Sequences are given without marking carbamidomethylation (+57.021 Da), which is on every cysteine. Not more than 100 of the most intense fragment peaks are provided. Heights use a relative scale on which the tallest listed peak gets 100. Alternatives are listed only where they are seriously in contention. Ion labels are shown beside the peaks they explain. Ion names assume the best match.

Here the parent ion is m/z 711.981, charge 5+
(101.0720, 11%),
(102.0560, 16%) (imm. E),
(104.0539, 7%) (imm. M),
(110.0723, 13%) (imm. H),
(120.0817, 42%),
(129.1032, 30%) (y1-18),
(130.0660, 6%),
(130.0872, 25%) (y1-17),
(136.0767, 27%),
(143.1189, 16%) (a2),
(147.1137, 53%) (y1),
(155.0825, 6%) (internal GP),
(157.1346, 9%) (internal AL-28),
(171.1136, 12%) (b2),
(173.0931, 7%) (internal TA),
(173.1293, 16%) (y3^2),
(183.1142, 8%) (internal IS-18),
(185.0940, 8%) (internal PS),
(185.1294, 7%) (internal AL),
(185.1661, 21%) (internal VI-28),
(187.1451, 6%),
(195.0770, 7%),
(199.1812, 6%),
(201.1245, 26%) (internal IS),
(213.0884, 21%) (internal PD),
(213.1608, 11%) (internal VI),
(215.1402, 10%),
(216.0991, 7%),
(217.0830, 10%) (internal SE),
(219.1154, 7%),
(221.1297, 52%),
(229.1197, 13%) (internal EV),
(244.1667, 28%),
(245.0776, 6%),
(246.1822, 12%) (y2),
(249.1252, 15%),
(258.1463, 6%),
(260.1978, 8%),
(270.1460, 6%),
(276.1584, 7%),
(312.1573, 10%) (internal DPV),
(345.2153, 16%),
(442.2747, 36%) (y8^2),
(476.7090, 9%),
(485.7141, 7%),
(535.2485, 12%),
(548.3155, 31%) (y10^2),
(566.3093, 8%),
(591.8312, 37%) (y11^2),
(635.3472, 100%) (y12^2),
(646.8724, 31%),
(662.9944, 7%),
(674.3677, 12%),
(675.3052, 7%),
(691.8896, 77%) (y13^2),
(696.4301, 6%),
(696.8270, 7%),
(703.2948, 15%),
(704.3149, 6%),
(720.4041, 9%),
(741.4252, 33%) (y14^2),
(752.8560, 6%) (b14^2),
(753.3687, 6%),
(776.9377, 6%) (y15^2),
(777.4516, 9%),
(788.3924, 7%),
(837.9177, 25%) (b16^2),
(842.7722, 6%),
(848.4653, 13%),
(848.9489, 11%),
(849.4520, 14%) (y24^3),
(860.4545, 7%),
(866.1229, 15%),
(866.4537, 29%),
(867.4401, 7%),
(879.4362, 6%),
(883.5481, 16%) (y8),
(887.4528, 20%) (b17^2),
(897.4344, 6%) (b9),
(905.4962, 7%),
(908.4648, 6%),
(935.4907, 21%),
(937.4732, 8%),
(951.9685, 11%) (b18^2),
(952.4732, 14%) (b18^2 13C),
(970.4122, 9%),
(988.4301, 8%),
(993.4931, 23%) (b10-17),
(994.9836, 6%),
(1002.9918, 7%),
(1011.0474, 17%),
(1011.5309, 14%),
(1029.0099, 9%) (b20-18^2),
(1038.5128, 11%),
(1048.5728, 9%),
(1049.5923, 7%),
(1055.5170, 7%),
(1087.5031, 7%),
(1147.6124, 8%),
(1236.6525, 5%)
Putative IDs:
1. IGPSEVENALMEHPAVVETAVISSPDPVRGEVVK (very likely, 90%)
PTMs: none
Chemical formula: C155H255N41O52S
Calculated mass: 3554.8290 Da
Bond coverage: 17 of 33
Precursor neutral mass: 3554.869 Da

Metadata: Sample source (organism): Homo sapiens. Conditions of this sample: method: Q Exactive, LC-MS/MS. The sample was digested using trypsin. For these spectra the fragmentation method was HCD.